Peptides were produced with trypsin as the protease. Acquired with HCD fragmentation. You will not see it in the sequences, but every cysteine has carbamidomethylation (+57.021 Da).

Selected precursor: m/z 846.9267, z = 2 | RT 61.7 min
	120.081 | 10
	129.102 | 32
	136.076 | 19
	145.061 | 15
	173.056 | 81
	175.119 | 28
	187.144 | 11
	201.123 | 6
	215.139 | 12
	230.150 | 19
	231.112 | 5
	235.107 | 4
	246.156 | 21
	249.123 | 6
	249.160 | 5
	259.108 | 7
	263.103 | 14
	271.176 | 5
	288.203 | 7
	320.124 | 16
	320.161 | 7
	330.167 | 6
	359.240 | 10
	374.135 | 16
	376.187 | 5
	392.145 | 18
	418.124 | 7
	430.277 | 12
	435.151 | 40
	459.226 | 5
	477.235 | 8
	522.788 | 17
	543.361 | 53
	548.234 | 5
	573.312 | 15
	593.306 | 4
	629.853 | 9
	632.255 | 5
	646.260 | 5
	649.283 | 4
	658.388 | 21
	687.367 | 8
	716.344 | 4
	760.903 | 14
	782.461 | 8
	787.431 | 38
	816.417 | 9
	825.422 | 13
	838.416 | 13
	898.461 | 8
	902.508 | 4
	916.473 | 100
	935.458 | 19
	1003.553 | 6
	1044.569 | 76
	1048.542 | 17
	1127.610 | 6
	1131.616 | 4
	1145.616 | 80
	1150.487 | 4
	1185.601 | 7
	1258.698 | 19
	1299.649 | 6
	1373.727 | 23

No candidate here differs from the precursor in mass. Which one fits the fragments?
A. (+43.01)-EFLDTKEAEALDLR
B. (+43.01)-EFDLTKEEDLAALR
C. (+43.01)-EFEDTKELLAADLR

Best fit: B

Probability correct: 0.99
Assigned peaks: 120.081 (immonium F), 145.061 (a1), 173.056 (b1), 175.119 (y1), 187.144 (internal LT-CO), 215.139 (internal LT), 230.150 (internal TK), 235.107 (internal FD-CO), 263.103 (internal FD), 271.176 (y2-NH3), 288.203 (y2), 320.124 (b2), 330.167 (internal DLT), 359.240 (y3), 376.187 (internal FDL), 430.277 (y4), 435.151 (b3), 477.235 (internal FDLT), 522.788 (y9^2+), 543.361 (y5), 548.234 (b4), 573.312 (y10^2+), 629.853 (y11^2+), 649.283 (b5), 658.388 (y6), 687.367 (y12^2+), 760.903 (y13^2+), 787.431 (y7), 838.416 (p-NH3^2+), 898.461 (y8-H2O), 916.473 (y8), 1044.569 (y9), 1127.610 (y10-H2O), 1145.616 (y10), 1150.487 (b9), 1258.698 (y11), 1373.727 (y12)